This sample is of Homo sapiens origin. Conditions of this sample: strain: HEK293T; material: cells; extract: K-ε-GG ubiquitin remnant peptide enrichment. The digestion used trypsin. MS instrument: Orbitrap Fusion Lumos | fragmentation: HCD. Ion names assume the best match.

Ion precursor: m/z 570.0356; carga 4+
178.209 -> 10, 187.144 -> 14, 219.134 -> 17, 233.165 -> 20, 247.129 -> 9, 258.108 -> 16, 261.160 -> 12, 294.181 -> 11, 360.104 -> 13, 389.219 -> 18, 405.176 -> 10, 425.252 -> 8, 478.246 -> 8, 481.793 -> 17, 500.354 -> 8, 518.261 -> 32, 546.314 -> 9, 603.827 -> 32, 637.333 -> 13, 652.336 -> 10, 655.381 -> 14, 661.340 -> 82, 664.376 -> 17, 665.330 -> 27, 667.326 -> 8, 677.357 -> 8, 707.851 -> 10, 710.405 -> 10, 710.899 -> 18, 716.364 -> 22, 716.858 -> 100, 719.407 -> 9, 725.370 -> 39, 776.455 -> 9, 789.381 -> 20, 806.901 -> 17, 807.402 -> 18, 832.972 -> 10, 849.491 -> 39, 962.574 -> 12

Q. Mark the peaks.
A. y2 +FK (294.181) | y4 +K[GG]Q (664.376) | y6 +GK (849.491) | y6^2+ (425.252) | y7 +L (962.574) | y7^2+ (481.793) | y8^2+ +E (546.314) | y9^2+ +D (603.827) | y10^2+ +D (661.340) | y11^2+ +Q (725.370) | y12^2+ +Y (806.901) | b2 +FL (261.160) | b3 +Q (389.219) | b4 +E (518.261) | b5 +F (665.330) | y10-H2O^2+ (652.336) | y11-H2O^2+ (716.364) | y11-NH3^2+ (716.858) | a2 (233.165) | a5 (637.333) | internal QE (258.108) | internal DDE (360.104) | internal QEF (405.176) | y12^2+ 13C (807.402)

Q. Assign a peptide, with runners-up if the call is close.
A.
1) FLQEFYQDDELGKK[GG]QFK (90%)
2) FLQEFYQDDELGK[GG]KQFK (10%)